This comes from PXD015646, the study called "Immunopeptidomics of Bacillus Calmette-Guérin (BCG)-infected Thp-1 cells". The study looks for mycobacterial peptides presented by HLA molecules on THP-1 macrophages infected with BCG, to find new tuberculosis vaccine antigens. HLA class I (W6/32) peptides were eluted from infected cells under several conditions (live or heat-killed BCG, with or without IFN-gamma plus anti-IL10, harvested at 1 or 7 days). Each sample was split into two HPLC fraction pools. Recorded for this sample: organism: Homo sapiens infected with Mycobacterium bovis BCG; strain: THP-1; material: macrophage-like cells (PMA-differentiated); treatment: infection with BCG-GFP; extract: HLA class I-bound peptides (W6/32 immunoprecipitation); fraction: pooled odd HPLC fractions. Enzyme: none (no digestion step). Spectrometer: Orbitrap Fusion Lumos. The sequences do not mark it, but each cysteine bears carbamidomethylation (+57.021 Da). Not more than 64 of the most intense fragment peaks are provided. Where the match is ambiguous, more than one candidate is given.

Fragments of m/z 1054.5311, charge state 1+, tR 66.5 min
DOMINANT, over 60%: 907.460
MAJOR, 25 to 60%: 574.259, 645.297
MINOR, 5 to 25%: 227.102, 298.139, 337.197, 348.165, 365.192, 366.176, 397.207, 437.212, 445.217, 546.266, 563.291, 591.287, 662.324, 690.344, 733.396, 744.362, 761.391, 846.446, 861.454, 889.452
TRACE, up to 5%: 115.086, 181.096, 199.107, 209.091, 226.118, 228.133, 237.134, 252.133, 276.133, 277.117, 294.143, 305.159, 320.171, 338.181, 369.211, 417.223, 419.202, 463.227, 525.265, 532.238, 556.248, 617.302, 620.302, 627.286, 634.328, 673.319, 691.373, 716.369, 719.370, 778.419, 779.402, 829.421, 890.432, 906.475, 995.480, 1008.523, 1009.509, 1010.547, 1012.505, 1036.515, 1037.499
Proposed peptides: {"(-17.03)-QPRPEAVQF": 0.99}
Modified residues: cyclisation to pyroglutamate on the N-terminus; Formula: C48H71N13O14; Monoisotopic mass: 1053.5243 Da; Precursor mass error: -0.5 ppm; Matched intensity: 57%; Bond coverage: 6 of 8; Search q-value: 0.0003; Source protein: Cartilage-associated protein (CRTAP, O75718); Measured neutral mass: 1053.524 Da; Residues the ladder does not order: Q1-P2, P4-E5
Annotated peaks:
a2: 181.096
internal PE-CO: 199.107
b2: 209.091
internal PE: 227.102
internal VQ: 228.133
y2-H2O: 276.133
y2: 294.143
internal PEA: 298.139
a3: 337.197
b3: 365.192
internal PEAV: 397.207
b4-NH3: 445.217
internal PEAVQ: 525.265
a5: 563.291
b5-NH3: 574.259
b5: 591.287
a6: 634.328
b6-NH3: 645.297
b6: 662.324
y6-NH3: 673.319
y6: 690.344
a7: 733.396
b7-NH3: 744.362
b7: 761.391
y7-NH3: 829.421
y7: 846.446
a8: 861.454
b8: 889.452
precursor-H2O: 1036.515
precursor-NH3: 1037.499